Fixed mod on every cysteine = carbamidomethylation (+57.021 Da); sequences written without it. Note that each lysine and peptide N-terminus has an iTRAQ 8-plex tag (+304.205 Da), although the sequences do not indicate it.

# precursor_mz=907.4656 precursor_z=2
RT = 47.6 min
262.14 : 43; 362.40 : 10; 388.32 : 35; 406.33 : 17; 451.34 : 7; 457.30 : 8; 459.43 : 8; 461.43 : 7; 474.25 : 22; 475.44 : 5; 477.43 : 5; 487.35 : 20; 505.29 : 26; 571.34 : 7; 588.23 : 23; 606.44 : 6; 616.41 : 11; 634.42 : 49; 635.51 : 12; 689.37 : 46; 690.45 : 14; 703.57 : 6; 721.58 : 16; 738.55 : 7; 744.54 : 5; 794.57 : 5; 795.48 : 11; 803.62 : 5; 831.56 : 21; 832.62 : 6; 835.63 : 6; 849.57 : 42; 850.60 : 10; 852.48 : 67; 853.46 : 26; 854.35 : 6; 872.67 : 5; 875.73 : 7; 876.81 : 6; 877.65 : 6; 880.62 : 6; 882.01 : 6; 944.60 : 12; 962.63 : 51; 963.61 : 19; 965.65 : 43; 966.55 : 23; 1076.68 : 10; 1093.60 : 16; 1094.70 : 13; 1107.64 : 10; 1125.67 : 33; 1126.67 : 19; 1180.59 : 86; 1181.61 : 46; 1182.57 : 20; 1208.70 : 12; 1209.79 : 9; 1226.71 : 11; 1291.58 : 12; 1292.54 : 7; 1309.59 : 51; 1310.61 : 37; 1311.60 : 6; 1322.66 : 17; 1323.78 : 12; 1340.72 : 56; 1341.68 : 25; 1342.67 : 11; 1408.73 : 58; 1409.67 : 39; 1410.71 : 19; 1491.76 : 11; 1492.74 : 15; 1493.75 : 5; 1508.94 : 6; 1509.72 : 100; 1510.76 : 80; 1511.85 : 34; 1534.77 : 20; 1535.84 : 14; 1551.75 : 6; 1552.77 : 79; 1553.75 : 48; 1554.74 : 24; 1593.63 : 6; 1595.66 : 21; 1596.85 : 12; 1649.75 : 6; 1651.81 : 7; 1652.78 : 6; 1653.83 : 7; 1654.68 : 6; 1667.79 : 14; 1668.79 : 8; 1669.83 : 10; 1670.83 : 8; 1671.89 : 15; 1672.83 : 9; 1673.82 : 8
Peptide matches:
* TVESQLYTNPDSR, 99%
PTMs: only the fixed ones
Formula: C70[13C]7H124N21[15N]O28
Calculated monoisotopic mass: 1812.9161 Da
Mass error: +0.3 ppm
Matched intensity: 67%
Backbone bonds with an ion: 10 of 12
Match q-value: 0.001
From protein: Dedicator of cytokinesis protein 4 (Dock4, A0A8I5ZNR8)
Residues: 815-827
Peak annotations:
262.14	y2+
474.25	y4+
588.23	y5+
689.37	y6+
852.48	y7+
965.65	y8+
1093.60	y9+
1180.59	y10+
1309.59	y11+
1408.73	y12+
406.33	b1+
505.29	b2+
634.42	b3+
721.58	b4+
849.57	b5+
962.63	b6+
1125.67	b7+
1226.71	b8+
1340.72	b9+
1552.77	b11+
457.30	y4-NH3+
571.34	y5-NH3+
487.35	b2-H2O+
616.41	b3-H2O+
703.57	b4-H2O+
831.56	b5-H2O+
944.60	b6-H2O+
1107.64	b7-H2O+
1208.70	b8-H2O+
1322.66	b9-H2O+
1534.77	b11-H2O+
477.43	a2+
606.44	a3+
475.44	y4+ M+1
635.51	b3+ M+1
690.45	y6+ M+1
850.60	b5+ M+1
853.46	y7+ M+1
963.61	b6+ M+1
966.55	y8+ M+1
1094.70	y9+ M+1
1126.67	b7+ M+1
1181.61	y10+ M+1
1209.79	b8-H2O+ M+1
1310.61	y11+ M+1
1323.78	b9-H2O+ M+1
1341.68	b9+ M+1
1409.67	y12+ M+1
1553.75	b11+ M+1

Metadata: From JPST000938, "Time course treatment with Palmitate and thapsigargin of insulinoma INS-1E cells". The sample derives from Rattus rattus. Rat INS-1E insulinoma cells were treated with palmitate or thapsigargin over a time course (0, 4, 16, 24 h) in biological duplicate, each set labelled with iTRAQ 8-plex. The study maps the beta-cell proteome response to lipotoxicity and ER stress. Sample details: material: INS-1E insulinoma cells; strain: INS-1E. The protease used was trypsin. MS/MS on LTQ Orbitrap Velos, fragmentation by CID. Fragments were measured at unit resolution, so match them within 0.5 m/z.